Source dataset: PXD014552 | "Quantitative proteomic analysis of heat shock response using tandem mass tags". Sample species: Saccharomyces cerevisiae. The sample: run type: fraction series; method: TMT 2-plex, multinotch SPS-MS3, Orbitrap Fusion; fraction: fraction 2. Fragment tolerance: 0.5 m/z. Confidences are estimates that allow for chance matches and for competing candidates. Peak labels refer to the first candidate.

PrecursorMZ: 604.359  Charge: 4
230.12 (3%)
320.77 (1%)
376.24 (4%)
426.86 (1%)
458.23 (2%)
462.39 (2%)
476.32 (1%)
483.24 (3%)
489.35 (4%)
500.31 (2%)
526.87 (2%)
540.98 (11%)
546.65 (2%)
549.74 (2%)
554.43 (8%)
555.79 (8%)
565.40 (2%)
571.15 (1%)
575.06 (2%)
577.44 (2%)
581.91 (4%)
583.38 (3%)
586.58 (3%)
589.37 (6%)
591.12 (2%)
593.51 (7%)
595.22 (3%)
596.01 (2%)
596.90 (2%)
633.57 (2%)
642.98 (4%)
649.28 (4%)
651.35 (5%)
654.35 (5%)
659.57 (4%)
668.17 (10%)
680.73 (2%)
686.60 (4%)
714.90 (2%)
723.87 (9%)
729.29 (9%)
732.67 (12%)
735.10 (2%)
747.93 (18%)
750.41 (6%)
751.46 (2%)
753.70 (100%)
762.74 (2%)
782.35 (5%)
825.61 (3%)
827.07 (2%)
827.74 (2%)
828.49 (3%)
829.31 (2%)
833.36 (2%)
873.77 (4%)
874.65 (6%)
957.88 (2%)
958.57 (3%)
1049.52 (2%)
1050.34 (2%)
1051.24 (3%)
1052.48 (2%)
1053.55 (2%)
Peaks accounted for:
- 376.24: y(1)
- 483.24: b(2)-NH3
- 489.35: y(2)
- 500.31: b(2)
- 540.98: b(8)++
- 649.28: y(3)
- 651.35: b(4)-NH3
- 654.35: b(10)++
- 668.17: y(7)++
- 723.87: y(8)-NH3++ or y(8)-H2O++
- 732.67: y(8)++
- 750.41: y(4)
- 751.46: y(4) 13C
- 825.61: y(10)++
Proposed sequence: [+229.1629]-NRPAPSVEQVK[+229.1629]TC[+57.0215]LK[+229.1629]
Estimated probability: 99%
Bonds covered: 9 of 14 | Protein match: Aspartate-semialdehyde dehydrogenase (HOM2, P13663) | Observed mass: 2413.407 Da | Residues the ladder does not order: N1-R2, P3-P5, S6-V7, Q9-V10